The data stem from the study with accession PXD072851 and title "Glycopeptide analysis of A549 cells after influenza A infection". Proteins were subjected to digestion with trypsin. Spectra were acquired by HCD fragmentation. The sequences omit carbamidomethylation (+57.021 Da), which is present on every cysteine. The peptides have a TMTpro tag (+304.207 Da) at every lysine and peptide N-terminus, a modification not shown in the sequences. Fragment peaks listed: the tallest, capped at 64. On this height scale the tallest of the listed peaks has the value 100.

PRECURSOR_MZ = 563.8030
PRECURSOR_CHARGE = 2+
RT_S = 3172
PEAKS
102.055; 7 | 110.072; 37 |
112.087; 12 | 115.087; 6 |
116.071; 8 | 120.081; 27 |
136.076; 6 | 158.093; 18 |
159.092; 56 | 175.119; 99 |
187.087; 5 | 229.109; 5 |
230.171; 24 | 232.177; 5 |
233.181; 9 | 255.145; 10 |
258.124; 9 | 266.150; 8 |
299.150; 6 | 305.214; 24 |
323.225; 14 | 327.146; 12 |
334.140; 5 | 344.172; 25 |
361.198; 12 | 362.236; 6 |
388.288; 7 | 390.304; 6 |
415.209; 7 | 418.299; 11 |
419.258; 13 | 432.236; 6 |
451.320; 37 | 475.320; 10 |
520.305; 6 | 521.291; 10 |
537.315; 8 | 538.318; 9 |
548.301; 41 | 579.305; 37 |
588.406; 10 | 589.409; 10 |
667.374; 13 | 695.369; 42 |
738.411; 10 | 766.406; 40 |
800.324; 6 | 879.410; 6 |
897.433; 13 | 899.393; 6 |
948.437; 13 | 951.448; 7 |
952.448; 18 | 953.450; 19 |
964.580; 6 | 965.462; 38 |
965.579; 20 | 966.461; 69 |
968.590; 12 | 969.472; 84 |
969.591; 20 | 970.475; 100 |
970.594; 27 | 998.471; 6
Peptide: GGEFAWR (0.99)
Modified residues: only the fixed ones
Chemical formula: C46[13C]7H76N12[15N]2O13
Calculated mass: 1125.5892 Da
Error: +2.0 ppm
Intensity explained: 40%
Bonds covered: 6 of 6
Taxon: Homo sapiens
Order not shown by the fragments: none
Peak identities:
- y1, 175.119
- Imm-W, 159.092
- b4, 695.369
- b3, 548.301
- b5, 766.406
- y4, 579.305
- Imm-F, 120.081
- y2-NH3, 344.172
- whole tag, 305.214
- y1-NH3, 158.093
- b2, 419.258
- a4, 667.374
- y2, 361.198
- Imm-R-NH3, 112.087
- a5, 738.411
- y3-NH3, 415.209
- Imm-E, 102.055
- y3, 432.236
- a3, 520.305
- b1, 362.236
- internal GEF, 334.140